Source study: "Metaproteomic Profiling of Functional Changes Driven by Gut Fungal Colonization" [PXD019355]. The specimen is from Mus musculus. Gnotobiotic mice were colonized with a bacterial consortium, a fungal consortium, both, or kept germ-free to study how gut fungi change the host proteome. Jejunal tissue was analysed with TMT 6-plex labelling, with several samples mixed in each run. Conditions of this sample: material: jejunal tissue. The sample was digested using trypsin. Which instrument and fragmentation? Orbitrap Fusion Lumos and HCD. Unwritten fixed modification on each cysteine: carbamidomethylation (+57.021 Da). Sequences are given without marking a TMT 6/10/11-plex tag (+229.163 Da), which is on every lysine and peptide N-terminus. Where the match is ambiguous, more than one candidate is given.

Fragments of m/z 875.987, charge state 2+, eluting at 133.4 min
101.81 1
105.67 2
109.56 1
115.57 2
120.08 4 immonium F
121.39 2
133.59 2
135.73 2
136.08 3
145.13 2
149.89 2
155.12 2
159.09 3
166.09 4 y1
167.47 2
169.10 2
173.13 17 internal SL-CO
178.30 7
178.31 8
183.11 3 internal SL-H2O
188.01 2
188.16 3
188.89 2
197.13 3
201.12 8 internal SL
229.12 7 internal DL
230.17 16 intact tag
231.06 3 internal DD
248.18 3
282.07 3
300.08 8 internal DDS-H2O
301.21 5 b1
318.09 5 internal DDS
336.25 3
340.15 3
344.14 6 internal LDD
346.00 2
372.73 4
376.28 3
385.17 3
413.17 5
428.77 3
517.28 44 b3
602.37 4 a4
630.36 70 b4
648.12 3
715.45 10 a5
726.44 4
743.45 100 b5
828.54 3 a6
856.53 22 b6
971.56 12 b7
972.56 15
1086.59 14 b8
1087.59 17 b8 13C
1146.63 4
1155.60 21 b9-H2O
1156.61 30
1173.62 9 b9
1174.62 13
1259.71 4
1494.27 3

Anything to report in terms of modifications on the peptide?
No, nothing to report.

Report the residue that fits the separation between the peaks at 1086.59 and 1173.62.
The separation is 87.03, consistent with serine (S) at residue mass 87.03.

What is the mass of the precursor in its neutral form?
1749.959 Da, from (m/z − 1.00728) × 2.

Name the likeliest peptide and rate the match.
1. ATDLLLDDSLVSLF (0.99)